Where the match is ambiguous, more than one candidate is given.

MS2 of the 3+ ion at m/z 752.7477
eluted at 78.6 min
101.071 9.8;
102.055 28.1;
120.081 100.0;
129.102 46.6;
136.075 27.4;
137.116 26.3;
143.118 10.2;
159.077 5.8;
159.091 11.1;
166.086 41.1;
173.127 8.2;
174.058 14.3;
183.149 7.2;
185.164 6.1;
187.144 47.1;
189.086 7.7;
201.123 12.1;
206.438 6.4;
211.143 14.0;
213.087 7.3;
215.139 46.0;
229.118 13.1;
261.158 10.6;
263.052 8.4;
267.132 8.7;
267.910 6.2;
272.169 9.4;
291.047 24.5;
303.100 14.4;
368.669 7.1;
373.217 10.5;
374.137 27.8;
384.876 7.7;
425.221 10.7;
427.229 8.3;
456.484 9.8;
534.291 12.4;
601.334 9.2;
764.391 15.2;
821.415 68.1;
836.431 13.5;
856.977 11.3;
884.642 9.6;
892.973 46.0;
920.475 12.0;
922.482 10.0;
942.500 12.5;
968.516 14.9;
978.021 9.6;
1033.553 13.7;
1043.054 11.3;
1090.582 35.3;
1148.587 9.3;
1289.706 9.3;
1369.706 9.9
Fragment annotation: y2 (272.169); y3 (373.217); y5 (601.334); y6 (764.391); y7 (821.415); y8 (920.475); y9 (1033.553); y10 (1090.582); y16(2+) (856.977); b2 (215.139); b9 (968.516); a2 (187.144); int. PPMV (425.221); Imm-E (102.055); Imm-Y (136.075)
First choice: TIVETPPMVVVGIVGYVETPR
Est. probability: 0.99
Mass error: -1.0 ppm
Explained intensity: 36%
From protein: Large ribosomal subunit protein uL3 (RPL3, P39023)
Position in protein: 77-97
Organism: Homo sapiens
Precursor neutral mass: 2255.221 Da
Stretches of unproven order: T1-I2, V3-T5, P6-V9, V17-E18, P20-R21

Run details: The sample was sourced from Homo sapiens. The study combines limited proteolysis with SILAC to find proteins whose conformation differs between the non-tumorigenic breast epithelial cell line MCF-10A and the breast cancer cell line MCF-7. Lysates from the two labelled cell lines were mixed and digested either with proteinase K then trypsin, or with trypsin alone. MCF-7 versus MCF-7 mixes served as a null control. Sample details: material: cell lysate; method: SILAC, Q Exactive; silac pair: MCF-10A vs MCF-7. Precursor fragmentation: HCD.